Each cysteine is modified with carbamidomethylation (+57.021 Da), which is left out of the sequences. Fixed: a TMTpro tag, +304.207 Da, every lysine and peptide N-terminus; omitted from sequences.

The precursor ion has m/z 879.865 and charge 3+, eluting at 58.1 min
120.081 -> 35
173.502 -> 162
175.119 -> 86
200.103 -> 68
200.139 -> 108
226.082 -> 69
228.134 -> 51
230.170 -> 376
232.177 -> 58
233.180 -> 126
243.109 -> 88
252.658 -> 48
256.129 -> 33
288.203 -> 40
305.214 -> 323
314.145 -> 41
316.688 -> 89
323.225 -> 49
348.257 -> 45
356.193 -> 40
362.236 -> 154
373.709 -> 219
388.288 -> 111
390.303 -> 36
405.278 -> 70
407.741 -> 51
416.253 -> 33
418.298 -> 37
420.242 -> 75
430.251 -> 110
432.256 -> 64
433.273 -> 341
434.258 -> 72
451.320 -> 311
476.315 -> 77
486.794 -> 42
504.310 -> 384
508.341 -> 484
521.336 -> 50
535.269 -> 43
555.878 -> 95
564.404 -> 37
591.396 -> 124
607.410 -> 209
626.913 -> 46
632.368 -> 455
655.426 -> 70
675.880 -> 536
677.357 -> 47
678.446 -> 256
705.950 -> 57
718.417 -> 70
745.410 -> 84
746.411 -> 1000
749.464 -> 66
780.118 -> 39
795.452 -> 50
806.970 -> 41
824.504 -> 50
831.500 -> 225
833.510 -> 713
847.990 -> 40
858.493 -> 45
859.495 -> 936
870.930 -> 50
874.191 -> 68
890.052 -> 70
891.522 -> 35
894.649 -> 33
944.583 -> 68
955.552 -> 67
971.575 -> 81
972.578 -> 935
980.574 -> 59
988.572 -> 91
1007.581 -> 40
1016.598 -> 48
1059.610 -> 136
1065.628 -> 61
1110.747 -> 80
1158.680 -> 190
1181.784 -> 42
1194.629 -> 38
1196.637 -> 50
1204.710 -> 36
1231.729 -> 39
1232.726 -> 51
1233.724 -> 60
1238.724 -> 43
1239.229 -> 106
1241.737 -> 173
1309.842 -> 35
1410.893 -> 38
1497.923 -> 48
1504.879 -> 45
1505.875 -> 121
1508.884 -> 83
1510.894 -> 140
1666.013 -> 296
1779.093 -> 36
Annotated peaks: [(451.320, "y1 +K"), (508.341, "y2 +G"), (607.410, "y3 +V"), (678.446, "y4 +A"), (1110.747, "y5 +K"), (555.878, "y5(2+)"), (1181.784, "y6 +A"), (591.396, "y6(2+)"), (626.913, "y7(2+) +A"), (1309.842, "y8 +G"), (655.426, "y8(2+)"), (1410.893, "y9 +T"), (705.950, "y9(2+)"), (1497.923, "y10 +S"), (749.464, "y10(2+)"), (1666.013, "y12 +PA"), (833.510, "y12(2+)"), (1779.093, "y13 +I"), (890.052, "y13(2+)"), (362.236, "b1 +G"), (433.273, "b2 +A"), (504.310, "b3 +A"), (632.368, "b4 +Q"), (746.411, "b5 +N"), (859.495, "b6 +I"), (972.578, "b7 +I"), (980.574, "b15(2+)"), (1065.628, "b17(2+) +AV"), (824.504, "y12-H2O(2+)"), (955.552, "b7-NH3"), (971.575, "b15-H2O(2+)"), (1007.581, "b16-NH3(2+)"), (405.278, "a2"), (476.315, "a3"), (718.417, "a5"), (831.500, "a6"), (944.583, "a7"), (874.191, "p-NH3(3+)"), (200.103, "int AQ"), (200.139, "int NI-CO"), (228.134, "int NI"), (243.109, "int QN"), (256.129, "int PAS"), (314.145, "int AQN"), (356.193, "int QNI"), (305.214, "cleaved tag")]
Sequence: GAAQNIIPASTGAAKAVGK, 0.99
Modifications: only the fixed ones | Theoretical neutral mass: 2636.5795 Da | Share of listed intensity explained: 66% | Cleavages seen: 17 of 18 | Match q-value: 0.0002 | Measured neutral mass: 2636.573 Da | Stretches of unproven order: P8-A9

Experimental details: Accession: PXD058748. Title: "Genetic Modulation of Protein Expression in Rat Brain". Sample organism: Rattus norvegicus. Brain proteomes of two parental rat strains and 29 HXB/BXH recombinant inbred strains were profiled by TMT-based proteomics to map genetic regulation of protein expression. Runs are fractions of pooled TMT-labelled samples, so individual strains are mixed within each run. The protease here was trypsin. Instrument: Orbitrap Fusion; fragmentation: HCD.